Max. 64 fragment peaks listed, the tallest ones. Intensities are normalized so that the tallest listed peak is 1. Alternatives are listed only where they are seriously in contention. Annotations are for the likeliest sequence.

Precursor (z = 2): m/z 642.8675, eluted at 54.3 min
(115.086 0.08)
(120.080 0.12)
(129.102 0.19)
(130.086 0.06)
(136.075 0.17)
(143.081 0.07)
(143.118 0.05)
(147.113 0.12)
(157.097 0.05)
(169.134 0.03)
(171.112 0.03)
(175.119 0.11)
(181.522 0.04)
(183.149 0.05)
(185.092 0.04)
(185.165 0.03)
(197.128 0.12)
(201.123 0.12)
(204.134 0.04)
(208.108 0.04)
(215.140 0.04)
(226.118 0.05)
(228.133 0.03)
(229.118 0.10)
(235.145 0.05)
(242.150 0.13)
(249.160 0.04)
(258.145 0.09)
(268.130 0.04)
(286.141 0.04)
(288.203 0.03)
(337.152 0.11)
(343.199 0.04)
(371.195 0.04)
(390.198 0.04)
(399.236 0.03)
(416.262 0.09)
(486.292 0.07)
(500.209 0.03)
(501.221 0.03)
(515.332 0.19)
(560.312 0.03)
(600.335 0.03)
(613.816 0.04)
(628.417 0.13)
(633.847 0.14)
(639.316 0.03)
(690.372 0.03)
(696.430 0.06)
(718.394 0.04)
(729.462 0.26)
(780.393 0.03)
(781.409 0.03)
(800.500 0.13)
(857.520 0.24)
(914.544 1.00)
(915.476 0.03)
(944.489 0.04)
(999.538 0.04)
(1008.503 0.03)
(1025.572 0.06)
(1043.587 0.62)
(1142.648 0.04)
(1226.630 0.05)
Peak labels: y_1 175.119, y_2 288.203, y_3 416.262, y_4 515.332, y_5 628.417, y_6 729.462, y_7 800.500, y_8 857.520, y_9 914.544, y_10 1043.587, y_11 1142.648, b_2 143.081, b_3 242.150, b_4 371.195, y_3-NH3 399.236, y_10-H2O 1025.572, b_8-H2O 639.316, a_2 115.086, a_4 343.199, internal AV-CO 143.118, internal AV 171.112, internal TI-H2O 197.128, internal VE-CO 201.123, internal TI 215.140, internal VQ 228.133, internal VE 229.118, internal VEG-H2O 268.130, internal VEG 286.141
Candidates: {"AAVEGGATIVQLR": "firm, 99%"}
Calculated mass: 1283.7197 Da; Mass error: +0.5 ppm; Cleavages seen: 11 of 12; Protein match: Thiamine-phosphate pyrophosphorylase (KIW84_015861, A0A9D5BRY6); Protein positions: 375-387; Protein's organism: Pisum sativum; Precursor neutral mass: 1283.720 Da; Order not fixed by the main ion series: none

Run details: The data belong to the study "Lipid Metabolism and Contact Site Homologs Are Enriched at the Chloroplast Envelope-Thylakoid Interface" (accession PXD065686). The biological source of the sample is Lathyrus oleraceus. Experimental condition: material: chloroplast membrane fraction; extract: sucrose gradient membrane fraction, in-gel tryptic digest. Proteins were digested with trypsin. Spectra from Orbitrap Eclipse.